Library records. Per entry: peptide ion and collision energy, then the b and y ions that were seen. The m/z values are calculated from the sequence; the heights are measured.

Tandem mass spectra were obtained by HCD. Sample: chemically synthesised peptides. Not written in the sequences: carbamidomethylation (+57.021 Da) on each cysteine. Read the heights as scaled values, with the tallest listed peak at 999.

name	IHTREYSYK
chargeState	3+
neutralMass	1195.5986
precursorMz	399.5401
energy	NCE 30
147.113 (974) = y1
251.150 (442) = b2
310.176 (220) = y2
444.222 (101) = b7^2+
473.735 (757) = y7^2+
542.265 (999) = y8^2+
887.437 (74) = b7
946.463 (83) = y7

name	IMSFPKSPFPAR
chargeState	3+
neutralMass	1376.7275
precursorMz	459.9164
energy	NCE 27
172.108 (30) = y3^2+
175.119 (93) = y1
245.132 (207) = b2
245.642 (7) = y4^2+
246.156 (14) = y2
294.169 (120) = y5^2+
332.164 (54) = b3
337.685 (40) = y6^2+
343.209 (381) = y3
396.210 (6) = b7^2+
401.732 (56) = y7^2+
444.736 (27) = b8^2+
450.259 (999) = y8^2+
479.232 (5) = b4
490.277 (65) = y4
523.793 (176) = y9^2+
567.309 (857) = y10^2+
587.330 (420) = y5
632.829 (841) = y11^2+
674.362 (467) = y6
791.412 (47) = b7
802.457 (78) = y7
899.510 (271) = y8
1035.533 (6) = b9
1046.578 (7) = y9
1133.610 (9) = y10

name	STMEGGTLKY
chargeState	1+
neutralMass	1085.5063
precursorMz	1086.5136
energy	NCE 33
189.087 (101) = b2
310.176 (999) = y2
320.127 (96) = b3
423.260 (259) = y3
449.170 (263) = b4
524.308 (124) = y4
563.213 (136) = b6
581.329 (178) = y5
638.351 (464) = y6
664.261 (336) = b7
767.393 (221) = y7
898.434 (170) = y8
905.440 (244) = b9

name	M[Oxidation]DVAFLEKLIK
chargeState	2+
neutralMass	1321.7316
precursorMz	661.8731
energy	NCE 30
147.113 (616) = y1
260.197 (240) = y2
263.070 (932) = b2
362.138 (999) = b3
433.175 (264) = b4
445.789 (110) = y7^2+
530.842 (196) = y9^2+
743.503 (245) = y6
890.571 (568) = y7
961.608 (900) = y8
1060.677 (196) = y9
1175.703 (122) = y10
1176.633 (142) = b10

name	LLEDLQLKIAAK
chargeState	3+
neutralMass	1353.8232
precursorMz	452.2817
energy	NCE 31
147.113 (290) = y1
218.150 (92) = y2
227.175 (643) = b2
289.187 (70) = y3
402.271 (83) = y4
442.800 (118) = y8^2+
500.314 (205) = y9^2+
530.366 (87) = y5
564.835 (999) = y10^2+
621.377 (437) = y11^2+
643.450 (165) = y6
771.509 (125) = y7
999.620 (90) = y9

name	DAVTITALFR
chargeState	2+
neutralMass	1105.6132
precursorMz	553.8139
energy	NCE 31
175.119 (52) = y1
187.071 (422) = b2
286.140 (145) = b3
322.187 (43) = y2
360.724 (5) = y6^2+
387.187 (107) = b4
411.248 (4) = y7^2+
435.271 (65) = y3
460.782 (5) = y8^2+
506.309 (149) = y4
601.319 (6) = b6
607.356 (623) = y5
720.440 (385) = y6
821.488 (999) = y7
920.556 (102) = y8

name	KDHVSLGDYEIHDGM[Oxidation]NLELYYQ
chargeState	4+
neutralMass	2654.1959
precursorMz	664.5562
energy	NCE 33
147.076 (999) = y1
244.129 (20) = b2
310.140 (576) = y2
381.188 (72) = b3
426.714 (38) = b8^2+
473.203 (14) = y3
480.257 (143) = b4
508.246 (33) = b9^2+
522.911 (15) = b14^3+
567.289 (34) = b5
571.923 (70) = b15^3+
572.767 (25) = b10^2+
609.937 (110) = b16^3+
647.632 (30) = b17^3+
680.373 (91) = b6
697.839 (26) = b12^2+
737.394 (22) = b7
755.352 (38) = b13^2+
783.863 (28) = b14^2+
852.421 (74) = b8
857.380 (158) = b15^2+
914.402 (572) = b16^2+
970.944 (175) = b17^2+
1015.484 (24) = b9
1035.465 (396) = b18^2+
1092.007 (123) = b19^2+
1144.527 (33) = b10
1173.539 (23) = b20^2+
1257.611 (36) = b11

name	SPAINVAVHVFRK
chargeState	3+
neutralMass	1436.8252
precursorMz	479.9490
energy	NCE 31
147.113 (801) = y1
185.092 (439) = b2
256.129 (392) = b3
303.214 (39) = y2
343.708 (247) = y5^2+
369.213 (49) = b4
393.243 (60) = y6^2+
428.761 (157) = y7^2+
450.282 (189) = y3
478.295 (166) = y8^2+
535.317 (672) = y9^2+
549.351 (267) = y4
582.325 (38) = b6
591.859 (616) = y10^2+
627.378 (999) = y11^2+
653.362 (28) = b7
675.904 (112) = y12^2+
686.410 (342) = y5
785.478 (168) = y6
856.515 (214) = y7
955.584 (43) = y8
1069.626 (50) = y9

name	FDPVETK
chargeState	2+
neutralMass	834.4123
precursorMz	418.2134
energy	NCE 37
147.113 (355) = y1
248.160 (999) = y2
263.103 (288) = b2
287.166 (407) = y5^2+
377.203 (492) = y3
476.271 (566) = y4
573.324 (948) = y5
688.351 (70) = y6

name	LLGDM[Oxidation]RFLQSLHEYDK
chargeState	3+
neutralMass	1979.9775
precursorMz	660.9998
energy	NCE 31
147.113 (145) = y1
227.175 (214) = b2
262.140 (25) = y2
346.156 (22) = y5^2+
425.203 (98) = y3
554.246 (91) = y4
691.305 (139) = y5
791.888 (241) = y12^2+
804.389 (36) = y6
849.401 (81) = y13^2+
877.912 (999) = y14^2+
891.421 (103) = y7
917.943 (78) = b15^2+
934.454 (281) = y15^2+
1019.479 (61) = y8

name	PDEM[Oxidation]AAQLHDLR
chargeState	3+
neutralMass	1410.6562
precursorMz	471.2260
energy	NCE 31
175.119 (280) = y1
213.087 (285) = b2
270.648 (208) = y4^2+
288.203 (999) = y2
327.190 (48) = y5^2+
342.130 (133) = b3
403.230 (341) = y3
426.738 (91) = y7^2+
462.257 (218) = y8^2+
489.165 (97) = b4
535.774 (129) = y9^2+
540.289 (488) = y4
560.202 (123) = b5
562.737 (90) = b10^2+
600.296 (93) = y10^2+
631.239 (107) = b6
653.373 (277) = y5
657.809 (276) = y11^2+
759.298 (55) = b7
781.432 (138) = y6
852.469 (129) = y7
923.506 (116) = y8